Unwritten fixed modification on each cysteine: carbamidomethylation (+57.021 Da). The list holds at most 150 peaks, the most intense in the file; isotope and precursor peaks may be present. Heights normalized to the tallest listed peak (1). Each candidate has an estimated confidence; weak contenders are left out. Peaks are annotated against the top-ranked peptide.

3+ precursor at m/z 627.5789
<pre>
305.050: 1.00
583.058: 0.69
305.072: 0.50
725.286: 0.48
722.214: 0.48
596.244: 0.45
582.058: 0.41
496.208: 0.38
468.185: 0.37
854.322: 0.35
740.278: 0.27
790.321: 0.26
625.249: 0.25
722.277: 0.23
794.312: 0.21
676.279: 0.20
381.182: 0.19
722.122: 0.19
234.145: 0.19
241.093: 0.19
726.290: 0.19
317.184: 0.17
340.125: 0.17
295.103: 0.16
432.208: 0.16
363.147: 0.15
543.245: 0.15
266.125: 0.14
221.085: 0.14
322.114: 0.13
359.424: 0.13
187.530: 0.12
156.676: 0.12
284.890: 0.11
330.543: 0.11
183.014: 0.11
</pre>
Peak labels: {"234.145": "y2", "381.182": "y3", "496.208": "y4", "625.249": "y5", "740.278": "y6", "854.322": "y7", "340.125": "b3", "468.185": "b4", "596.244": "b5", "725.286": "b6", "363.147": "b6^2+", "317.184": "y3-CH4SO", "432.208": "y4-CH4SO", "676.279": "y6-CH4SO", "790.321": "y7-CH4SO", "322.114": "b3-H2O", "794.312": "b7-H2O", "266.125": "HQ internal", "726.290": "b6 iso1"}
Potential peptides:
1. DSHQQESTNNDEDM(ox)SK, confident
Modified residues: oxidation on M14 | Formula: C70H109N23O36S | Precursor error: +1.2 ppm | Intensity explained: 49% | Bond coverage: 10 of 15 | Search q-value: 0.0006 | Source protein: Proenkephalin-A (Penk, P22005) | Residues: 170-185 | Species: Mus musculus | Neutral mass: 1879.715 Da

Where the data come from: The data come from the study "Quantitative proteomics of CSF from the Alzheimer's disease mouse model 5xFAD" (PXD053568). Sample source (organism): Mus musculus. Conditions of this sample: material: cerebrospinal fluid. Digestion of the proteins employed trypsin. Tandem mass spectra were obtained on Q Exactive HF by means of HCD fragmentation.